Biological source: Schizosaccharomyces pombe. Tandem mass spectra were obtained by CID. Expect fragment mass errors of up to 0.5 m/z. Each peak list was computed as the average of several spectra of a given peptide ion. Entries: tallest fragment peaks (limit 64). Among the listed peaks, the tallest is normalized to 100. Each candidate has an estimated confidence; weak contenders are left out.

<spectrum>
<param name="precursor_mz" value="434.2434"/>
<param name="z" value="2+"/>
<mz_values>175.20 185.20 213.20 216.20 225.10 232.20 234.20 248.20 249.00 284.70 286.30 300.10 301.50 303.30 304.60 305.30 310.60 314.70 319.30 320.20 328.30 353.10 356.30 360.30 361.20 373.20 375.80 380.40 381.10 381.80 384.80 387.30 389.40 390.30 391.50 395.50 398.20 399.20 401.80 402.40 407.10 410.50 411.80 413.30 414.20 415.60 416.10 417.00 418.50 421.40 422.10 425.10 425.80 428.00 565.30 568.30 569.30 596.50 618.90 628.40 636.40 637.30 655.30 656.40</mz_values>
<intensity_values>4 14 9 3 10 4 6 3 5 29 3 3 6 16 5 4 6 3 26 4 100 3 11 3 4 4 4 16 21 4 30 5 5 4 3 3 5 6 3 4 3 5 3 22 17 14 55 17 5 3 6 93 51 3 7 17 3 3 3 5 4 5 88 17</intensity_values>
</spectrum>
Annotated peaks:
- y1 +R, 175.20
- y2 +G, 232.20
- y3 +A, 303.30
- y5 +HQ, 568.30
- y5^2+, 284.70
- y6 +S, 655.30
- y6^2+, 328.30
- y7^2+ +L, 384.80
- b2 +VL, 213.20
- b3 +S, 300.10
- b5 +HQ, 565.30
- b6 +A, 636.40
- y6-H2O, 637.30
- a2, 185.20
- prec-H2O^2+, 425.10
- y5 isotope, 569.30
- y6 isotope, 656.40
Ranking:
1. VLSHQAGR (prob. 0.99)
Mods: none; Share of listed intensity explained: 52%; Bonds covered: 6 of 7; Source protein: Adenylosuccinate lyase (ade8, O60105); Position in protein: 402-409